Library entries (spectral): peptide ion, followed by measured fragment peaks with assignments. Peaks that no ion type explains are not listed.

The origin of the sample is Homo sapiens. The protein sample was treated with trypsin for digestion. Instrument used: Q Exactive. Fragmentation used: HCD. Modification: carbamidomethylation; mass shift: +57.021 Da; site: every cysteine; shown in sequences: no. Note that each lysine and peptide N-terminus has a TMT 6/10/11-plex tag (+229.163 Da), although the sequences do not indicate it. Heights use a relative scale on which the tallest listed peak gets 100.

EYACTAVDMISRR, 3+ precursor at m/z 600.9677
[
(133.043;23) = imm(C(cam))
(136.076;26) = imm(Y)
(175.119;92) = y1
(230.170;100) = cleaved tag
(331.218;18) = y2
(331.691;92) = y5²⁺
(359.213;44) = b1
(401.226;21) = y3-NH3
(514.309;17) = y4-NH3
(522.276;73) = b2
(565.317;14) = a3
(593.313;83) = b3
(645.349;32) = y5-NH3
(662.378;14) = y5
(721.847;16) = y12²⁺
(725.346;20) = a4
(753.344;42) = b4
(760.374;44) = y6-NH3
(836.380;26) = b5-H2O
(854.388;38) = b5
(859.448;17) = y7-NH3
(925.426;37) = b6
(930.482;13) = y8-NH3
(1139.521;19) = b8
]
Probability correct: 99%

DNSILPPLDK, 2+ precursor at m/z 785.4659
[
(230.170;53) = cleaved tag
(345.197;20) = b1
(376.275;82) = y1
(423.224;9) = internal PPLD
(431.245;5) = a2
(441.233;3) = b2-H2O
(459.239;13) = b2
(491.302;11) = y2
(518.277;14) = a3
(528.260;6) = b3-H2O
(546.272;55) = b3
(604.386;5) = y3
(631.361;33) = a4
(659.356;68) = b4
(701.439;26) = y4
(744.447;14) = a5
(755.411;3) = b5-NH3
(772.440;63) = b5
(776.952;3) = p-NH3²⁺
(780.481;6) = y5-H2O
(798.492;100) = y5
(911.579;19) = y6
(1194.657;3) = b9
]
Probability correct: 99%